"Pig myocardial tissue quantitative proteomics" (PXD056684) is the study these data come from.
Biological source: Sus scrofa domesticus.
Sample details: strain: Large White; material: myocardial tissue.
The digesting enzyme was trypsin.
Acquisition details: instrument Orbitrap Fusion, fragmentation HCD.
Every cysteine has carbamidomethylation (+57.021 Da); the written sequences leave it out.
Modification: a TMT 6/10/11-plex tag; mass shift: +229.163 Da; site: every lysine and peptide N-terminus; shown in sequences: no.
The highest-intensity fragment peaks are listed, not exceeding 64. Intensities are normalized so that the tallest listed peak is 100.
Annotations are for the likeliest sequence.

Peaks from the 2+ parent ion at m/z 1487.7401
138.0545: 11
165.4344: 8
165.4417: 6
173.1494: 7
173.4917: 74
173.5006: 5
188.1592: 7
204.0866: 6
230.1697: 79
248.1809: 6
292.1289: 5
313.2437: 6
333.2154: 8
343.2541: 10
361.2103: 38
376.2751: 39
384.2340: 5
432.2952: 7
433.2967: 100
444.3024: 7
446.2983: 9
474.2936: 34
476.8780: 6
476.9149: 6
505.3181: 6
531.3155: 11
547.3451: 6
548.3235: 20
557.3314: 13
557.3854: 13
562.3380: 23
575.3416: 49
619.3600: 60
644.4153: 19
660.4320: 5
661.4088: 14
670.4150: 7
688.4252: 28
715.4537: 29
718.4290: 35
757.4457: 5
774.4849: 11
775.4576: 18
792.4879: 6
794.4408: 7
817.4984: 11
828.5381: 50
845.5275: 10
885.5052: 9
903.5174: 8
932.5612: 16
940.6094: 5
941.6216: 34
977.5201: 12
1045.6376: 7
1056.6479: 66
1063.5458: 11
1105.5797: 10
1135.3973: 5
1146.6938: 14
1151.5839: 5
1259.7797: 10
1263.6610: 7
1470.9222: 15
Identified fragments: 376.2751 -> y1+, 505.3181 -> y2+, 562.3380 -> y3+, 619.3600 -> y4+, 718.4290 -> y5+, 817.4984 -> y6+, 977.5201 -> y7+, 1105.5797 -> y8+, 361.2103 -> b1+, 474.2936 -> b2+, 575.3416 -> b3+, 688.4252 -> b4+, 775.4576 -> b5+, 903.5174 -> b6+, 1063.5458 -> b7+, 1263.6610 -> b9+, 557.3314 -> b3-H2O+, 670.4150 -> b4-H2O+, 757.4457 -> b5-H2O+, 885.5052 -> b6-H2O+, 333.2154 -> a1+, 446.2983 -> a2+, 547.3451 -> a3+, 660.4320 -> a4+, 230.1697 -> cleaved tag
Best candidate: MLTISQCSLADDAAYQCVVGGEK (prob. 99%)
Calculated mass: 2973.4652 Da | Precursor mass error: +0.2 ppm | Intensity explained: 45% | Cleavages seen: 16 of 22 | Observed mass: 2973.466 Da